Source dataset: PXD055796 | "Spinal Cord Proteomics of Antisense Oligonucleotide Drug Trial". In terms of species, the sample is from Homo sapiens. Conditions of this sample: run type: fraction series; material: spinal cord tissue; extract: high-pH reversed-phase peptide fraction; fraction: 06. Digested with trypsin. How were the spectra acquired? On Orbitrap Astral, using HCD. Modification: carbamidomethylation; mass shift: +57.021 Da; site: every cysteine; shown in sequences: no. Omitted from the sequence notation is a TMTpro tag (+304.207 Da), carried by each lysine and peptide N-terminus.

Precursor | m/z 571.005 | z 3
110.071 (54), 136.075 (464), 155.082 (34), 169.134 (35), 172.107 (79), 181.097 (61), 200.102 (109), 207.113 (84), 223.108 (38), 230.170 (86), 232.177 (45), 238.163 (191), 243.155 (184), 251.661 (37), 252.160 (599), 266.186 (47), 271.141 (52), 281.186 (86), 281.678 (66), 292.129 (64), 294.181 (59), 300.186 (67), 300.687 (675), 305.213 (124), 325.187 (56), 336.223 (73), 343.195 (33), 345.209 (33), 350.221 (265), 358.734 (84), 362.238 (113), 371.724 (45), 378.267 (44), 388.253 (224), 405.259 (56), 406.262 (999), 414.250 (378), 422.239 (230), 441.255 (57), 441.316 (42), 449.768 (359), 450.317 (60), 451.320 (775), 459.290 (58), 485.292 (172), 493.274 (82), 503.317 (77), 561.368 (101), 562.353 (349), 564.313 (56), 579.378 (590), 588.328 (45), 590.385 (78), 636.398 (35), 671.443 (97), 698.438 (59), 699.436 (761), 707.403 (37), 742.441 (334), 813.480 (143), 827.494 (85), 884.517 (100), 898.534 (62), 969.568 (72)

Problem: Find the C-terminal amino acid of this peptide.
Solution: Lysine, written K.

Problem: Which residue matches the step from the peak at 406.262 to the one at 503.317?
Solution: They sit 97.055 apart, and that matches proline (P) (residue mass 97.053).

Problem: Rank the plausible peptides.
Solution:
1. TPPVQAAYQK: 0.99

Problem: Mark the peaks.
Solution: Imm-Y = 136.075 | internal-QA-CO = 172.107 | internal-QA = 200.102 | internal-QAA = 271.141 | y2-NH3++ = 281.678 | internal-YQ = 292.129 | internal-PPV = 294.181 | tag ion = 305.213 | internal-PVQ = 325.187 | y3++ = 371.724 | a1 = 378.267 | b1 = 406.262 | internal-PPVQ = 422.239 | y1 = 451.320 | internal-PPVQA = 493.274 | b2 = 503.317 | y2-H2O = 561.368 | y2-NH3 = 562.353 | internal-PPVQAA = 564.313 | y2 = 579.378 | a4 = 671.443 | b4 = 699.436 | y3 = 742.441 | y4 = 813.480 | b5 = 827.494 | y5 = 884.517 | b6 = 898.534 | b7 = 969.568

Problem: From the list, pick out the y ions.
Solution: y1, y2, y3, y4 and y5.

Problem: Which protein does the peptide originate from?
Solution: Hemoglobin subunit beta (HBB, P68871), residues 124 to 133.

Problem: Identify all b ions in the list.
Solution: b1, b2, b4, b5, b6 and b7.

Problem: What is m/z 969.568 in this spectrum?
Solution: The peak at m/z 969.568 comes from b7, that is, the first 7 residues (TPPVQAA), charge 1+.